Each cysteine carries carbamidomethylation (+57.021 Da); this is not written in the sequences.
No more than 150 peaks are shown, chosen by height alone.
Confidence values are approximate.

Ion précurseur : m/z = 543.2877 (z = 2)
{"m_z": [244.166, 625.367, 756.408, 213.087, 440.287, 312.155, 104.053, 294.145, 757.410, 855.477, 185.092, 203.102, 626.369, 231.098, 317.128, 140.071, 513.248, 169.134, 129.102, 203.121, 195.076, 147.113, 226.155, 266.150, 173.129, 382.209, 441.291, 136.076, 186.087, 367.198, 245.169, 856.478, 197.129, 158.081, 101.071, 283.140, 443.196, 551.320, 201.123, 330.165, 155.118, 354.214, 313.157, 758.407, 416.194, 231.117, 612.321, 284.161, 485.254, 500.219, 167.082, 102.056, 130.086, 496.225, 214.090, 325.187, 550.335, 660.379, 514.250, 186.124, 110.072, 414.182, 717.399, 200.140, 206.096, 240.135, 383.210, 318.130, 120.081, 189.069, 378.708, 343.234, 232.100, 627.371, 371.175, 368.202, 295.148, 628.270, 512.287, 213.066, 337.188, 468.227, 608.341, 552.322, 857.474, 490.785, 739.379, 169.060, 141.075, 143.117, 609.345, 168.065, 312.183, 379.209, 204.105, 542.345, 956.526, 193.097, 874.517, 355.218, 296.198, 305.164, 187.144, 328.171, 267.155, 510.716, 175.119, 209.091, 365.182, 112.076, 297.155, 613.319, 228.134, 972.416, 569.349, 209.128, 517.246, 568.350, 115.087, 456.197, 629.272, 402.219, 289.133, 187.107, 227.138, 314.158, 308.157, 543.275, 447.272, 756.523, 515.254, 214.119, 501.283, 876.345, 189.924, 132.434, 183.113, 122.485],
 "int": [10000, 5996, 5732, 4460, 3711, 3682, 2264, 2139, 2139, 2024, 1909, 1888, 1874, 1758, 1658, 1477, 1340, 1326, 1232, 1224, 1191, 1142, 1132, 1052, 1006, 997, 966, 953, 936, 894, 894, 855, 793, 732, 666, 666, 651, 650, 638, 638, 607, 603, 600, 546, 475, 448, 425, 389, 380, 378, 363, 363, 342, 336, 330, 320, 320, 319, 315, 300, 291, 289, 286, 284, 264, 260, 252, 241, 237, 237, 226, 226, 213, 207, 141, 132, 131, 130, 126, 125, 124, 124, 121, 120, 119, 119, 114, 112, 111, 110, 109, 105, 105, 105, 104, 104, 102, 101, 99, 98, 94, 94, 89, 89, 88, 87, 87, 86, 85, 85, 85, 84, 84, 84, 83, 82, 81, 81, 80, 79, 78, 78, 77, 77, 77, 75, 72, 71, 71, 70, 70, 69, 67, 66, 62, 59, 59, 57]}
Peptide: ETVMGQPVPK
Match probability: 99%
Mods: none; Formula: C47H80N12O15S; Error: +2.0 ppm; Share of listed intensity explained: 76%; Cleavages seen: 9 of 9; Stretches of unproven order: none
Labelled peaks: 101.071 = imm Q, 102.056 = a1, 104.053 = imm M, 129.102 = y1-H2O, 130.086 = y1-NH3, 147.113 = y1, 169.134 = int. PV-CO, 173.129 = int. TV-CO, 183.113 = int. TV-H2O, 186.087 = int. GQ, 189.069 = int. MG, 197.129 = int. PV, 201.123 = int. TV, 203.102 = a2, 203.121 = int. VM-CO, 204.105 = a2 M+1, 213.087 = b2-H2O, 214.090 = b2-H2O M+1, 226.155 = y2-H2O, 227.138 = y2-NH3, 231.098 = b2, 231.117 = int. VM, 232.100 = b2 M+1, 244.166 = y2, 245.169 = y2 M+1, 283.140 = int. GQP, 312.155 = b3-H2O, 313.157 = b3-H2O M+1, 314.158 = b3-H2O M+2, 317.128 = int. MGQ, 318.130 = int. MGQ M+1, 325.187 = int. QPV, 330.165 = b3, 343.234 = y3, 378.708 = y7(2+), 379.209 = y7(2+) M+1, 382.209 = int. GQPV, 383.210 = int. GQPV M+1, 414.182 = int. MGQP, 416.194 = int. VMGQ, 440.287 = y4, 441.291 = y4 M+1, 443.196 = b4-H2O, 500.219 = b5-H2O, 551.320 = y5-NH3, 552.322 = y5-NH3 M+1, 568.350 = y5, 608.341 = y6-NH3, 625.367 = y6, 626.369 = y6 M+1, 627.371 = y6 M+2, 628.270 = b6-H2O, 629.272 = b6-H2O M+1, 739.379 = y7-NH3, 756.408 = y7, 757.410 = y7 M+1, 758.407 = y7 M+2, 855.477 = y8, 856.478 = y8 M+1, 956.526 = y9

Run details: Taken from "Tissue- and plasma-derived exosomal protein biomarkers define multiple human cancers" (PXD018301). Organisms in this study: Homo sapiens and Mus musculus. The sample: strain: AsPC-1 (pancreatic cancer cell line); material: exosomes from cell culture supernatant; extract: sequential ultracentrifugation, tryptic digest. Cleavage enzyme: trypsin. Fragmentation method: HCD.